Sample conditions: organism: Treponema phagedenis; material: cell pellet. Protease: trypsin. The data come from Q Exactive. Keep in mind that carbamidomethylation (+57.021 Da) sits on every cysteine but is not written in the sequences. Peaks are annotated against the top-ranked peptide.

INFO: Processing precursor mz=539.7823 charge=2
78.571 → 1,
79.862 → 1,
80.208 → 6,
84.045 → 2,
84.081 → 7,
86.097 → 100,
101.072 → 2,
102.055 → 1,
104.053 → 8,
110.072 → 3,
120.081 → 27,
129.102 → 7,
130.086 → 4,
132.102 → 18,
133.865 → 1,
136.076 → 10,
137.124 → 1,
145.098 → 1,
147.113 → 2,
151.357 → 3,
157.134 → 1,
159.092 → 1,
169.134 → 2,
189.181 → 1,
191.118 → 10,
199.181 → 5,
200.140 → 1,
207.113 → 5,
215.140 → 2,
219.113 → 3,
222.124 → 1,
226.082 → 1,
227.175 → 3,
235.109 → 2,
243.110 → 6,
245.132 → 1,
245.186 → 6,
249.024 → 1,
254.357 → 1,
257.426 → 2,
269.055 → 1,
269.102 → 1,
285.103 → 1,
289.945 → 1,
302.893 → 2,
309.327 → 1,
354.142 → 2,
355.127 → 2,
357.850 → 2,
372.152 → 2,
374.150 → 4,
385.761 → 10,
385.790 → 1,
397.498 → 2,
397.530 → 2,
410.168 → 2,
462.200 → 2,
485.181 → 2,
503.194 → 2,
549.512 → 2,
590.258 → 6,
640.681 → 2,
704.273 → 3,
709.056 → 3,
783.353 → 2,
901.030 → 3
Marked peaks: 132.102: y1 +L, 245.186: y2 +L, 219.113: b2 +AF, 462.200: b4 +EN, 590.258: b5 +Q, 227.175: y2-H2O, 704.273: b6-NH3, 191.118: a2, 243.110: int NQ, 245.132: int ML, 354.142: int ENQ-H2O, 372.152: int ENQ, 374.150: int NQM, 503.194: int ENQM, 84.045: imm. E-H2O, 86.097: imm. L/I, 101.072: imm. Q, 102.055: imm. E, 104.053: imm. M, 120.081: imm. F
ID: AFENQMLLL
Confidence in the match: 95%
Runners-up: none found
Chemical formula: C49H79N11O14S | Theoretical neutral mass: 1077.5529 Da | Intensity explained: 64% | From protein: Bifunctional oligoribonuclease/PAP phosphatase NrnA (FUT82_07670, A0A0B7H026)